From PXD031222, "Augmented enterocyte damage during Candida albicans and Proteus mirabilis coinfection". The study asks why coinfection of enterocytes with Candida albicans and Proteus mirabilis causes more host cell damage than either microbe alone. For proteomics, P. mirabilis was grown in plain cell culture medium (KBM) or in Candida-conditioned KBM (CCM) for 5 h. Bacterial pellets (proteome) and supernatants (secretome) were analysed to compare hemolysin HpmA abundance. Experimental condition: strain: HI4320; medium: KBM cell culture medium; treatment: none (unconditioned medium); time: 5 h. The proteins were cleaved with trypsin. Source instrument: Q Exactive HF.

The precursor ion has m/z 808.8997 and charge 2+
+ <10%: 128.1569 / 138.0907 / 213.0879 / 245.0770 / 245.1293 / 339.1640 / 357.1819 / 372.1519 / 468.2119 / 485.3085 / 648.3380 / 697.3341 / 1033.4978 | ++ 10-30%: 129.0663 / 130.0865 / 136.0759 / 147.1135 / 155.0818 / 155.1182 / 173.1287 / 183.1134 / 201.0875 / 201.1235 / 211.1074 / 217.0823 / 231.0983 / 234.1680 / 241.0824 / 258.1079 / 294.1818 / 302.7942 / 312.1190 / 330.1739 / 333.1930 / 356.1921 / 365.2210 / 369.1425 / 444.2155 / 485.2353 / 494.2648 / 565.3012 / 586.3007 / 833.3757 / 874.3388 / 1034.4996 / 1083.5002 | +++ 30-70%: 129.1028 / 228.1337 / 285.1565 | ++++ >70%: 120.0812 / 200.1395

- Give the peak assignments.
  147.1135  y1 +K
333.1930  y2 +W
833.3757  y6
1033.4978  y8 +SL
228.1337  b2 +NL
285.1565  b3 +G
356.1921  b4 +A
485.2353  b5 +E
129.1028  y1-H2O
130.0865  y1-NH3
211.1074  b2-NH3
339.1640  b4-NH3
468.2119  b5-NH3
200.1395  a2
258.1079  int. GAE
372.1519  int. ENQ
1034.4996  y8 iso1

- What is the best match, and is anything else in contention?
  NLGAEVSLENQEWK (secure, 99%)

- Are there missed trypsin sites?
  Zero missed sites.